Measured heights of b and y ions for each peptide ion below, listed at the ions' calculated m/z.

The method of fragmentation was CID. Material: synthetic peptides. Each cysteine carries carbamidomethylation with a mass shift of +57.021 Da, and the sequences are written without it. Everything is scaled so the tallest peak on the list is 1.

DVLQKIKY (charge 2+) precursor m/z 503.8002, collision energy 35
182.081 [0.21] (y1)
215.103 [0.49] (b2)
292.674 [0.04] (b5²⁺)
310.176 [0.31] (y2)
328.187 [0.16] (b3)
340.211 [0.01] (y5²⁺)
396.753 [1.00] (y6²⁺)
413.263 [0.09] (b7²⁺)
423.260 [0.13] (y3)
446.287 [0.44] (y7²⁺)
456.245 [0.09] (b4)
551.355 [0.29] (y4)
584.340 [0.14] (b5)
679.414 [0.52] (y5)
697.424 [0.73] (b6)
792.498 [0.68] (y6)
825.519 [0.31] (b7)

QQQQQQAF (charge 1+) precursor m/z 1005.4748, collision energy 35
385.183 [0.09] (b3)
513.242 [0.09] (b4)
621.299 [0.15] (y5)
641.300 [0.24] (b5)
749.358 [0.42] (y6)
769.359 [0.24] (b6)
840.396 [1.00] (b7)
877.416 [0.09] (y7)

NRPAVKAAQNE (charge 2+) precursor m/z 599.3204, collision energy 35
262.103 [0.20] (y2)
271.151 [0.47] (b2)
368.204 [0.07] (b3)
369.224 [0.07] (b7²⁺)
380.203 [0.04] (y7²⁺)
390.162 [0.18] (y3)
404.743 [0.04] (b8²⁺)
439.241 [0.16] (b4)
461.199 [0.36] (y4)
464.248 [0.07] (y9²⁺)
468.772 [0.20] (b9²⁺)
525.794 [0.47] (b10²⁺)
532.236 [0.13] (y5)
538.310 [1.00] (b5)
542.299 [0.16] (y10²⁺)
660.331 [0.22] (y6)
666.405 [0.38] (b6)
737.442 [0.27] (b7)
759.400 [0.04] (y7)
808.479 [0.20] (b8)
927.489 [0.24] (y9)
936.537 [0.11] (b9)

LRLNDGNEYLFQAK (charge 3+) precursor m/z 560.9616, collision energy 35
218.150 [0.05] (y2)
249.163 [0.02] (b4²⁺)
270.192 [0.02] (b2)
303.684 [0.07] (y5²⁺)
335.188 [0.01] (b6²⁺)
346.208 [0.12] (y3)
383.277 [0.10] (b3)
385.216 [0.28] (y6²⁺)
392.209 [0.14] (b7²⁺)
449.737 [0.09] (y7²⁺)
456.730 [0.87] (b8²⁺)
493.277 [0.95] (y4)
497.319 [0.05] (b4)
506.759 [0.12] (y8²⁺)
535.269 [0.04] (y9²⁺)
538.262 [0.53] (b9²⁺)
594.804 [0.42] (b10²⁺)
606.361 [1.00] (y5)
612.346 [0.05] (b5)
668.338 [0.14] (b11²⁺)
669.368 [0.11] (b6)
706.346 [0.02] (y12²⁺)
732.367 [0.18] (b12²⁺)
767.886 [0.17] (b13²⁺)
769.424 [0.71] (y6)
783.411 [0.13] (b7)
784.397 [0.06] (y13²⁺)
898.467 [0.12] (y7)
912.453 [0.18] (b8)
1075.517 [0.05] (b9)

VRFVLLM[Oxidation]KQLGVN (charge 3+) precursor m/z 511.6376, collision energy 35
289.151 [0.02] (y3)
364.745 [0.03] (b6²⁺)
403.245 [0.04] (b3)
438.262 [0.05] (b7²⁺)
459.758 [0.04] (y8²⁺)
502.314 [0.03] (b4)
566.339 [0.02] (b9²⁺)
615.398 [0.05] (b5)
622.881 [0.09] (b10²⁺)
651.392 [0.05] (b11²⁺)
658.388 [0.03] (y6)
700.926 [1.00] (b12²⁺)
728.482 [0.03] (b6)
805.424 [0.03] (y7)
875.517 [0.02] (b7)

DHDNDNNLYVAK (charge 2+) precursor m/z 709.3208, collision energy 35
218.150 [0.12] (y2)
253.093 [0.42] (b2)
317.218 [0.17] (y3)
368.120 [0.16] (b3)
469.684 [0.04] (b8²⁺)
480.282 [0.30] (y4)
482.163 [0.08] (b4)
525.764 [0.01] (y9²⁺)
551.215 [0.05] (b9²⁺)
583.278 [0.04] (y10²⁺)
593.366 [0.07] (y5)
597.190 [0.23] (b5)
600.749 [0.05] (b10²⁺)
636.268 [0.01] (b11²⁺)
651.807 [0.86] (y11²⁺)
821.452 [0.39] (y7)
825.276 [0.06] (b7)
936.479 [0.18] (y8)
938.360 [0.31] (b8)
1050.521 [0.49] (y9)
1101.423 [0.36] (b9)
1165.548 [1.00] (y10)
1200.492 [0.42] (b10)
1271.529 [0.23] (b11)

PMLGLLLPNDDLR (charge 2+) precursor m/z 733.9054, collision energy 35
229.101 [0.08] (b2)
288.203 [0.51] (y2)
342.185 [0.10] (b3)
365.180 [0.02] (y6²⁺)
399.206 [0.11] (b4)
403.230 [0.13] (y3)
478.264 [0.01] (y8²⁺)
512.290 [0.42] (b5)
518.257 [0.07] (y4)
534.806 [0.04] (y9²⁺)
563.317 [0.04] (y10²⁺)
619.859 [0.13] (y11²⁺)
625.374 [0.91] (b6)
632.300 [0.07] (y5)
685.379 [0.09] (y12²⁺)
729.353 [0.29] (y6)
738.458 [0.09] (b7)
835.511 [0.06] (b8)
842.437 [1.00] (y7)
949.554 [0.07] (b9)
955.521 [0.70] (y8)
1064.581 [0.06] (b10)
1068.605 [0.12] (y9)
1125.626 [0.26] (y10)
1179.608 [0.29] (b11)
1238.710 [0.19] (y11)
1292.692 [0.03] (b12)

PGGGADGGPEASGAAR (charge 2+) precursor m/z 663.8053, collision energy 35
212.103 [0.02] (b3)
246.156 [0.01] (y2)
269.124 [0.05] (b4)
340.162 [0.10] (b5)
374.215 [0.04] (y4)
455.188 [0.51] (b6)
461.247 [0.10] (y5)
494.228 [0.04] (y11²⁺)
512.210 [0.04] (b7)
529.747 [0.02] (y12²⁺)
532.284 [0.12] (y6)
558.257 [0.02] (y13²⁺)
569.231 [0.02] (b8)
586.768 [0.05] (y14²⁺)
615.279 [0.04] (y15²⁺)
758.379 [0.13] (y8)
795.327 [0.04] (b10)
815.401 [0.16] (y9)
866.364 [0.02] (b11)
872.422 [1.00] (y10)
953.396 [0.02] (b12)
987.449 [0.38] (y11)
1058.486 [0.03] (y12)
1081.454 [0.01] (b14)
1115.508 [0.02] (y13)
1152.492 [0.02] (b15)
1172.529 [0.03] (y14)
1229.551 [0.04] (y15)

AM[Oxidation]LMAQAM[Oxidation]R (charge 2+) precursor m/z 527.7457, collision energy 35
175.119 [0.07] (y1)
219.080 [0.26] (b2)
261.129 [0.01] (y4²⁺)
322.154 [0.07] (y2)
332.164 [0.30] (b3)
393.191 [0.12] (y3)
418.710 [0.08] (y7²⁺)
463.204 [0.19] (b4)
492.227 [0.12] (y8²⁺)
521.250 [0.17] (y4)
534.241 [0.04] (b5)
592.287 [0.42] (y5)
662.300 [0.07] (b6)
723.328 [0.57] (y6)
733.337 [0.04] (b7)
836.412 [1.00] (y7)
880.373 [0.12] (b8)

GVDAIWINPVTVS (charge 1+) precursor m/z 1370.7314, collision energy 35
456.245 [0.02] (b5)
502.287 [0.02] (y5)
616.330 [0.08] (y6)
642.325 [0.05] (b6)
755.409 [0.14] (b7)
869.452 [0.16] (b8)
915.493 [0.09] (y8)
966.504 [0.09] (b9)
1065.573 [0.18] (b10)
1166.620 [0.22] (b11)
1265.689 [1.00] (b12)

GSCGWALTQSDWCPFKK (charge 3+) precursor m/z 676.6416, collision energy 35
305.091 [0.02] (b3)
362.113 [0.02] (b4)
433.223 [0.06] (y6²⁺)
490.737 [0.02] (y7²⁺)
519.329 [0.02] (y4)
534.253 [0.02] (y8²⁺)
548.192 [0.07] (b5)
598.282 [0.04] (y9²⁺)
619.229 [0.03] (b6)
648.806 [0.22] (y10²⁺)
705.348 [0.21] (y11²⁺)
732.313 [0.04] (b7)
740.866 [0.34] (y12²⁺)
833.906 [0.36] (y13²⁺)
862.417 [1.00] (y14²⁺)
865.439 [0.04] (y6)
941.406 [0.02] (b16²⁺)
942.432 [0.43] (y15²⁺)
1067.498 [0.01] (y8)

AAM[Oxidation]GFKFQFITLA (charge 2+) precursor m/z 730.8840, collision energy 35
304.187 [0.10] (y3)
417.271 [0.03] (y4)
494.207 [0.12] (b5)
522.752 [0.05] (b9²⁺)
557.818 [0.03] (y9²⁺)
564.339 [0.09] (y5)
579.294 [0.21] (b10²⁺)
586.329 [0.05] (y10²⁺)
622.302 [0.22] (b6)
629.818 [0.84] (b11²⁺)
659.847 [0.05] (y11²⁺)
686.360 [1.00] (b12²⁺)
692.398 [0.05] (y6)
695.365 [0.05] (y12²⁺)
769.370 [0.05] (b7)
839.466 [0.03] (y7)
897.429 [0.17] (b8)
967.561 [0.03] (y8)
1044.497 [0.14] (b9)
1114.630 [0.02] (y9)
1157.581 [0.52] (b10)
1171.651 [0.05] (y10)
1258.629 [0.14] (b11)